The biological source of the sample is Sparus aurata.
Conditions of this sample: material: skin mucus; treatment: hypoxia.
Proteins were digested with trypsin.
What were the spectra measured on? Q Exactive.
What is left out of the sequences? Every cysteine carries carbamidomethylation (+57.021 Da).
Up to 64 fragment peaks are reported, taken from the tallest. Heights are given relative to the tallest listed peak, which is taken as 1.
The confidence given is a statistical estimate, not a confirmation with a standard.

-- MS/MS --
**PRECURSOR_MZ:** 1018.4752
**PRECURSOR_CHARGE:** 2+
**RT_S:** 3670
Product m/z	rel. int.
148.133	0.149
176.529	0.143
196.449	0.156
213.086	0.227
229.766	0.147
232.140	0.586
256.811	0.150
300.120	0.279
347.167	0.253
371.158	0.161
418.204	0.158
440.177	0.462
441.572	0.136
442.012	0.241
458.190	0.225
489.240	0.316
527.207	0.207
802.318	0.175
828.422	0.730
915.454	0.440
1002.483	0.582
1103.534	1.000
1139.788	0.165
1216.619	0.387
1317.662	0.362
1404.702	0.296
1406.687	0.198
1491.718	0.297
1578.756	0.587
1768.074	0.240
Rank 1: SPDSASSSTITSSPLEAADGR - firm, 99%
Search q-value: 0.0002
Taxon: Sparus aurata
Residues whose order the peaks leave open: S1-D3, S4-A5, P14-E16, G20-R21
Peak annotations:
* 232.140 = y2
* 347.167 = y3
* 418.204 = y4
* 489.240 = y5
* 828.422 = y8
* 915.454 = y9
* 1002.483 = y10
* 1103.534 = y11
* 1216.619 = y12
* 1317.662 = y13
* 1404.702 = y14
* 1491.718 = y15
* 1578.756 = y16
* 300.120 = b3
* 458.190 = b5
* 440.177 = b5-H2O
* 527.207 = b6-H2O
* 802.318 = b9-H2O
* 213.086 = int PD
* 371.158 = int PDSA